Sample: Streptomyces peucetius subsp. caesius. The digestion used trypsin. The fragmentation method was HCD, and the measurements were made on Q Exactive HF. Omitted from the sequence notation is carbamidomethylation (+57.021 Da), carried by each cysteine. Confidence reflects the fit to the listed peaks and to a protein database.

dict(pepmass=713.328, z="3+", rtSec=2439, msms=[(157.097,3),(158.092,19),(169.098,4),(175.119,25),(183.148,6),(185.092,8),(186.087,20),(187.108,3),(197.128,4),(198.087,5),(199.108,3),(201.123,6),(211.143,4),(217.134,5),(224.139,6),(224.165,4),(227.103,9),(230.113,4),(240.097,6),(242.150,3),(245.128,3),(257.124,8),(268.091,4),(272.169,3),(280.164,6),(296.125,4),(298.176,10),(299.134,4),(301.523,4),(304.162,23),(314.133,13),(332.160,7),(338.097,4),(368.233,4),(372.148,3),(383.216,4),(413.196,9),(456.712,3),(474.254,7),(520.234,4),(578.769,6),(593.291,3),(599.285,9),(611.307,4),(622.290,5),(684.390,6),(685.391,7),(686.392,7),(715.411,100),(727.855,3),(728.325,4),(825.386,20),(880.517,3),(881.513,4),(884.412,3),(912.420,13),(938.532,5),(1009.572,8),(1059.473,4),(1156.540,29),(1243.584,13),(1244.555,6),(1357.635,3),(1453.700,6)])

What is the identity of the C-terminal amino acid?
Arginine (R).

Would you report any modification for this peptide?
Negative.

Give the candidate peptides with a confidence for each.
NAADPESPLSPFSPESEHAR
Est. probability: 0.90

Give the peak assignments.
158.092 -> a2, 175.119 -> y1, 186.087 -> b2, 240.097 -> b3-NH3, 257.124 -> b3, 280.164 -> internal-SPL-H2O, 296.125 -> internal-PES-H2O, 298.176 -> internal-SPL, 314.133 -> internal-PES, 332.160 -> internal-SPF, 372.148 -> b4, 383.216 -> y3, 413.196 -> y7 2+, 456.712 -> y8 2+, 578.769 -> y10 2+, 599.285 -> y5, 611.307 -> internal-PESPLS, 622.290 -> y11 2+, 728.325 -> y6, 825.386 -> y7, 912.420 -> y8, 1059.473 -> y9, 1156.540 -> y10, 1243.584 -> y11, 1453.700 -> y13